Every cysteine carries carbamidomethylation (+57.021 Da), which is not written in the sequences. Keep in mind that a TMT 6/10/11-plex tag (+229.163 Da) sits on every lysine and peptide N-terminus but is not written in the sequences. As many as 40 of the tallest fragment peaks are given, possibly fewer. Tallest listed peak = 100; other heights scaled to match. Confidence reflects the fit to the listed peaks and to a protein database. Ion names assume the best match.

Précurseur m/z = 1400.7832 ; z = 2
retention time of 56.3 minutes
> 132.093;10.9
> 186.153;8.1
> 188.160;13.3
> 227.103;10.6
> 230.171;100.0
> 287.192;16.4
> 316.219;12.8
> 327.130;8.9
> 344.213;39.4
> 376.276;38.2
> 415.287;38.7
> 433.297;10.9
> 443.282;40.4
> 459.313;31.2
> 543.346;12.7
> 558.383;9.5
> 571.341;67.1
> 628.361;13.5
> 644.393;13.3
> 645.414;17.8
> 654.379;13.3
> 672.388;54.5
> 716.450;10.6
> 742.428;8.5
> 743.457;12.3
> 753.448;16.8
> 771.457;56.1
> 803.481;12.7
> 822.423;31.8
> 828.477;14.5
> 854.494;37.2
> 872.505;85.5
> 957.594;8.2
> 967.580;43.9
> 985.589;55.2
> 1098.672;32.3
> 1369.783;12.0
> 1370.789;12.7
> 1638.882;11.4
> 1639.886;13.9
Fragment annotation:
- y1, 376.28
- b1, 287.19
- b2, 344.21
- b3, 443.28
- b4, 571.34
- b5, 672.39
- b6, 771.46
- b7, 872.51
- b8, 985.59
- b9, 1098.67
- y2-CH4SO, 459.31
- y3-CH4SO, 558.38
- y4-CH4SO, 645.41
- y5-CH4SO, 716.45
- y6-CH4SO, 803.48
- y12-CH4SO, 1369.78
- y15-CH4SO, 1638.88
- b5-H2O, 654.38
- b6-H2O, 753.45
- b7-H2O, 854.49
- b8-H2O, 967.58
- a2, 316.22
- a3, 415.29
- a4, 543.35
- a5, 644.39
- a6, 743.46
- a8, 957.59
- int(PE), 227.10
- int(PGDG), 327.13
- cleaved tag, 230.17
- y12-CH4SO isotope, 1370.79
- y15-CH4SO isotope, 1639.89
Proposed peptide: GGVQTVTLIPGDGIGPEISASVM(ox)K (tentative) / GGVQTVTLIP(ox)GDGIGPEISASVMK (tentative)

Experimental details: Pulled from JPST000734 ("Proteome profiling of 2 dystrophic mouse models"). The sample was taken from Mus musculus. Cleaved with trypsin. The peptide ions were fragmented by HCD; the mass spectrometer was Q Exactive.